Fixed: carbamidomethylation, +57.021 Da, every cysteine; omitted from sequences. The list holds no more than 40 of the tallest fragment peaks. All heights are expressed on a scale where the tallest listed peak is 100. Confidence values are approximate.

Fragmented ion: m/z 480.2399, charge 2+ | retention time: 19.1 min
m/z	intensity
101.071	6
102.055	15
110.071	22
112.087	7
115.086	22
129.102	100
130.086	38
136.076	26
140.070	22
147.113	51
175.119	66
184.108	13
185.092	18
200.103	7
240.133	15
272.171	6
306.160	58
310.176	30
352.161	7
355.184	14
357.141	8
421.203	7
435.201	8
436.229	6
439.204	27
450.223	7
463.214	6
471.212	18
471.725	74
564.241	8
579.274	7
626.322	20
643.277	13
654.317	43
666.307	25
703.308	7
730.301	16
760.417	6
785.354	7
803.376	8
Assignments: [(101.071, "imm. Q"), (102.055, "imm. E"), (112.087, "imm. R-17"), (175.119, "y1"), (240.133, "b2"), (306.160, "y2"), (352.161, "y5-17^2"), (435.201, "y3"), (471.725, "prec-17^2"), (564.241, "y4"), (626.322, "a5"), (654.317, "b5"), (703.308, "y5-17"), (785.354, "b6")]
Possible sequences:
1) (-17.03)-QKREEMR (secure)
Formula: C38H66N14O13S | Monoisotopic mass: 958.4654 Da | Mass error: -0.2 ppm | Cleavages seen: 5 of 6 | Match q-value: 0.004 | Source protein: Caldesmon (CALD1, Q05682) | Position in protein: 13-19 | Observed mass: 958.465 Da

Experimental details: The origin of the sample is Homo sapiens. Conditions of this sample: run type: fraction series; material: kidney cortex biopsy, pooled; fraction: gel slice 10. The digest was prepared with trypsin. Acquired on Q Exactive HF.